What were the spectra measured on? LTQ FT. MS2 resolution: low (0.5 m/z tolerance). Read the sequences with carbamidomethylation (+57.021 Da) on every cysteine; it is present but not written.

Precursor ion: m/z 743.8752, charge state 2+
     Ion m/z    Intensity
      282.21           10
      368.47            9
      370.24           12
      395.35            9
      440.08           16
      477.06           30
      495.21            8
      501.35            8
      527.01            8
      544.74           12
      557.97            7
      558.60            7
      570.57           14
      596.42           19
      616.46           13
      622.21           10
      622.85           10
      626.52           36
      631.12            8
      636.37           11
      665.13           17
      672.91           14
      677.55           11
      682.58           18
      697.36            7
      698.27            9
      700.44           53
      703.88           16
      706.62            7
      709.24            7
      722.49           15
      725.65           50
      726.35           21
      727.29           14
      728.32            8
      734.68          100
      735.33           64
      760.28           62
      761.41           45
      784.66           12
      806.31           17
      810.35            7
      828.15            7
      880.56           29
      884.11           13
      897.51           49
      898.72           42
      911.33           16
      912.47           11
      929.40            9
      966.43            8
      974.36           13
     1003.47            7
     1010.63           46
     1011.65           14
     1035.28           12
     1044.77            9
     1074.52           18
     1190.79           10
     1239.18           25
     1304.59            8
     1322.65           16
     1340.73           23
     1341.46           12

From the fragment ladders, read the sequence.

Converting the precursor at m/z 743.8752 (2+) to neutral mass gives 1485.736 Da.

y-ion series, C-terminus onward, starting at 19.018 (water plus a proton):
y ion 395.35: +376.33 = a stretch of undetermined residues
y ion 760.28: +364.93 = a stretch of undetermined residues
y ion 897.51: +137.23 = H
y ion 1010.63: +113.12 = L/I
y ion 1304.59: +293.96 = a gap that fits F + F, or F + M(+15.99), or M + Y, or M(+15.99) + M(+15.99) (order open)
Step from the final y ion to the whole peptide (MH+): 182.15 = a stretch of undetermined residues

From the N-terminus, the b series, with one proton (1.007) as its origin:
b ion 477.06: +476.05 = a stretch of undetermined residues
b ion 828.15: +351.09 = a stretch of undetermined residues
b ion 929.40: +101.25 = T
b ion 1340.73: +411.33 = a stretch of undetermined residues
Remainder from the last b ion to MH+ minus water: 128.00 = K/Q

From b 828.15, y 760.28 and the neutral mass: 100.68 = T
From b 929.40, y 395.35 and the neutral mass: 163.00 = Y
From b 1340.73, y 395.35 and the neutral mass: 248.33 = a gap that fits F + T, or M(+15.99) + T (order open)

These steps get as far as <gap 182.15><gap 293.96>LHTTY<gap 248.33>(K/Q), leaving the gaps open. I and L are not distinguished.

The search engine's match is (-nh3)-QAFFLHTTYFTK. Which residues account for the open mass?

182.15 Da is (-nh3)-QA, whose residues add up to 182.069.
293.96 Da is FF, whose residues add up to 294.137.
248.33 Da is FT, whose residues add up to 248.116.
Total: 1485.729 Da calculated, 1485.736 Da from the precursor.

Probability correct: 0.99
Marked peaks: 395.35 y(3) | 477.06 b(4) | 709.24 b(6)-18 | 734.68 prec-18(2+) | 760.28 y(6) | 810.35 b(7)-18 | 828.15 b(7) | 897.51 y(7) | 911.33 b(8)-18 | 912.47 b(8)-18 isotope | 929.40 b(8) | 1010.63 y(8) | 1011.65 y(8) isotope | 1074.52 b(9)-18 | 1304.59 y(10) | 1322.65 b(11)-18 | 1340.73 b(11)